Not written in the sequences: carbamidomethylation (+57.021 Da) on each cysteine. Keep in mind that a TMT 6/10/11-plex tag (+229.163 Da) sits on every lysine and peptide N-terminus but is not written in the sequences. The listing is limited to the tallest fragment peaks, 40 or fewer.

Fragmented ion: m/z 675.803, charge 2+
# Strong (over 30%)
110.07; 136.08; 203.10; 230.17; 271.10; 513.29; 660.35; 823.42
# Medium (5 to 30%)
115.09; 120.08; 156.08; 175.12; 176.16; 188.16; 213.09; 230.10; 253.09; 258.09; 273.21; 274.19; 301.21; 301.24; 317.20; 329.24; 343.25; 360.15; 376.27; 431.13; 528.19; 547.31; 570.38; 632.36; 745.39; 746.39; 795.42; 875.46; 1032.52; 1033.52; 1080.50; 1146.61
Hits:
  APDFYPCHD, probability 99%
PTMs: only the fixed ones
Calculated mass: 1349.5913 Da
Bonds covered: 6 of 8
Source protein: Fc gamma binding protein (FCGBP, A0A3Q2I7S8)
Residues: 2694-2702
Ion assignments:
110.07,Imm-H
230.17,intact tag
271.10,y2
513.29,b3
660.35,b4
136.08,Imm-Y
823.42,b5
301.21,b1
795.42,a5
528.19,y4
273.21,a1
120.08,Imm-F
258.09,PC internal
253.09,y2-H2O
230.10,PC-CO internal
632.36,a4
431.13,y3
213.09,PD internal
1080.50,b7
360.15,PDF internal

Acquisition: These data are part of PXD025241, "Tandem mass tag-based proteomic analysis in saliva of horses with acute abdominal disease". Derived from Equus caballus. Sample conditions: material: saliva; mixed conditions: acute abdominal disease and healthy horses with pooled internal standard. Proteolysis was carried out with trypsin. Data acquired on Q Exactive Plus.